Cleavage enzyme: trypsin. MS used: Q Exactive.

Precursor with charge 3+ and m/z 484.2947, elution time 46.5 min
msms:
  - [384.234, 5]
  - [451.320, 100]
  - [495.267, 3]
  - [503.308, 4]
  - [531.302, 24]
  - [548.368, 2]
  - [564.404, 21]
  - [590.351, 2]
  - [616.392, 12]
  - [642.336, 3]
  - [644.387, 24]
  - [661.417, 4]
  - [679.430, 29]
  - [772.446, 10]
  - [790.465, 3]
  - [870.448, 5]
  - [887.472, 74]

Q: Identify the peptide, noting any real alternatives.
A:
#1 GGRIFLQDIK[TMTpro]: secure, 99%

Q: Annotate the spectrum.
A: 384.23 [b4], 451.32 [y1], 503.31 [a5], 531.30 [b5], 564.40 [y2], 616.39 [a6], 644.39 [b6], 661.42 [y3-H2O], 679.43 [y3], 772.45 [b7], 790.47 [y4-NH3], 870.45 [b8-NH3], 887.47 [b8]

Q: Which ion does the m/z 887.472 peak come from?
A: m/z 887.472: b8, the first 8 residues (GGRIFLQD), charge 1+.

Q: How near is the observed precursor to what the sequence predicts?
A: Referenced to the computed m/z of 484.2949, the error is -0.4 ppm.